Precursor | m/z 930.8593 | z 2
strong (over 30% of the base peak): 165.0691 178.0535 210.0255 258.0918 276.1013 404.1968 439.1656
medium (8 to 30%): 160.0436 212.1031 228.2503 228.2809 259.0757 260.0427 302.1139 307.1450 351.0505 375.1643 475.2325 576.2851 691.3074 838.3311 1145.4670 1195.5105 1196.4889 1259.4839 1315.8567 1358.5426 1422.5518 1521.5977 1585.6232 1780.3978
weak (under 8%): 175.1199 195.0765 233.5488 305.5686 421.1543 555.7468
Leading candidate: M[Oxidation]QYYNC[Carbamidomethyl]FM[Oxidation]DTAPC[Carbamidomethyl]K (99%)
Molecular formula: C78H113N19O26S4; Precursor error: +2.9 ppm; Bonds covered: 9 of 13; Protein: Putative odorant-binding protein A10 (DBV15_12798, A0A4V3SBI9); Precursor neutral mass: 1859.704 Da; Order not fixed by the main ion series: M1-Q2, N5-F7, C13-K14
Fragment annotation:
ion	m/z
b2-64	212.10
b2-18	258.09
b2-17	259.08
b2	276.10
y2	307.15
b3-64	375.16
y3	404.20
b3-18	421.15
b3	439.17
y4	475.23
y5	576.29
y6	691.31
y7	838.33
y10	1259.48
y11	1422.55
y12	1585.62

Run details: The specimen is from Temnothorax nylanderi. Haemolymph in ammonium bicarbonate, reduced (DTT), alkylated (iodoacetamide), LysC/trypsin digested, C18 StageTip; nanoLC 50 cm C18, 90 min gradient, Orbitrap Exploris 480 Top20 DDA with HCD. Protein cleavage by trypsin. The spectra were recorded with HCD fragmentation.